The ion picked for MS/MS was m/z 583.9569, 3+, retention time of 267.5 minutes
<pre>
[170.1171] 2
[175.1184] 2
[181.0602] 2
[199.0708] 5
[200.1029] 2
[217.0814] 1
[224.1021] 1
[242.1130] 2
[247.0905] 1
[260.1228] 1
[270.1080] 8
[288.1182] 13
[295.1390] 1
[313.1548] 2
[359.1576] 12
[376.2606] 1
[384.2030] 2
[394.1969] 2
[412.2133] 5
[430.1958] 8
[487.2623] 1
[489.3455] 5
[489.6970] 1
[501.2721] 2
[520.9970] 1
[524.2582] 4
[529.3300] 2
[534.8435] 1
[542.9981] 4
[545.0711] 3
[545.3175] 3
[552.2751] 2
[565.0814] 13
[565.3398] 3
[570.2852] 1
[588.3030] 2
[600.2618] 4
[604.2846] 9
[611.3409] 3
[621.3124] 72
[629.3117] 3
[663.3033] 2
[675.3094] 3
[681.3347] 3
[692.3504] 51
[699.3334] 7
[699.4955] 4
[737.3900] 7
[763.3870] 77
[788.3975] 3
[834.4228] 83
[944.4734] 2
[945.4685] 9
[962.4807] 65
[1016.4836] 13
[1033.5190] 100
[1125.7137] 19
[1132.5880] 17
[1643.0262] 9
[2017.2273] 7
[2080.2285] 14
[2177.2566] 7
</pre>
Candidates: {"(+42.01)-SSAAASTVAQAAAPYWR": "confident"}
Mods: acetylation on the N-terminus
Chemical formula: C77H116N22O25
Theoretical neutral mass: 1748.8482 Da
Measured neutral mass: 1748.849 Da
Annotated peaks:
y1	175.1184
y3	524.2582
y4	621.3124
y5	692.3504
y6	763.3870
y7	834.4228
y8	962.4807
y9	1033.5190
y10	1132.5880
b2	217.0814
b3	288.1182
b4	359.1576
b5	430.1958
y4-NH3	604.2846
y9-NH3	1016.4836
b2-H2O	199.0708
b3-H2O	270.1080
b7-H2O	600.2618
b8-H2O	699.3334
a3	260.1228
int AQ	200.1029

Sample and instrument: Organism of origin: Physcomitrium patens. Proteins were digested with trypsin. These spectra were measured on LTQ Orbitrap Velos.